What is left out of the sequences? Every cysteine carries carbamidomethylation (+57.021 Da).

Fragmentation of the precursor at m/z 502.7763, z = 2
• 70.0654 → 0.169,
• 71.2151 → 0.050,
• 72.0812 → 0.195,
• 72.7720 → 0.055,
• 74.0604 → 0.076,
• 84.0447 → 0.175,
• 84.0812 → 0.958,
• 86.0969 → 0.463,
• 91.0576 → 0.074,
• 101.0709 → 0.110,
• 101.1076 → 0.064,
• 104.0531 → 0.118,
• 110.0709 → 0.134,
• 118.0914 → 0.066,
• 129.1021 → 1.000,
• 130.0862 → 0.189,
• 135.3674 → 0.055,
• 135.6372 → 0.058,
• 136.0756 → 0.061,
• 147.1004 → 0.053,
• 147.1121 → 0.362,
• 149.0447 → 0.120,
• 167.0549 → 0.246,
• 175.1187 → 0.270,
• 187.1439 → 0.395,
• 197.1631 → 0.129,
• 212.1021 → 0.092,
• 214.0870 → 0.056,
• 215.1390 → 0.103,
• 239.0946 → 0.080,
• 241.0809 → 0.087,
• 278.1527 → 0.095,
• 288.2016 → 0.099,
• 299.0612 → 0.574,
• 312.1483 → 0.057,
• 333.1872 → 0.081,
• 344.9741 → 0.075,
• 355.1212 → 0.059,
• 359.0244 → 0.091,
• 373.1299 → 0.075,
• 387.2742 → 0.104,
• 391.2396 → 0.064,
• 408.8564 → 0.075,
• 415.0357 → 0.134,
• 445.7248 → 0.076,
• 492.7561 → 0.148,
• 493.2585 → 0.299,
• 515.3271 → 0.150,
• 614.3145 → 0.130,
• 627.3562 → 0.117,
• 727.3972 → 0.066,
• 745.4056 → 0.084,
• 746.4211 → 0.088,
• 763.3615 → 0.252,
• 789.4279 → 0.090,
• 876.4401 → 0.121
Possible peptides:
- KIEQDIMK (prob. 0.99)
Mods: none
Molecular formula: C43H77N11O14S
Theoretical neutral mass: 1003.5372 Da
Intensity explained: 45%
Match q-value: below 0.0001
Taxon: Bacillus atrophaeus
Residues whose order the peaks leave open: E3-D5
Identified fragments:
129.10  y1-H2O+
84.08  imm. K-NH3
86.10  imm. L/I
147.11  y1+
763.36  y6+
130.09  y1-NH3+
84.04  imm. E-H2O
614.31  b5+
876.44  y7+
104.05  imm. M
101.07  imm. Q
278.15  y2+
727.40  b6+
101.11  a1+
391.24  y3+

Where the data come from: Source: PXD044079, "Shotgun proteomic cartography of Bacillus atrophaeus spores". Source organism: Bacillus atrophaeus ATCC 9372. Sample details: strain: ATCC 9372; material: spores; extract: SDS-PAGE single band, trypsin digest. Proteolysis was carried out with trypsin. Acquisition was done on Q Exactive HF.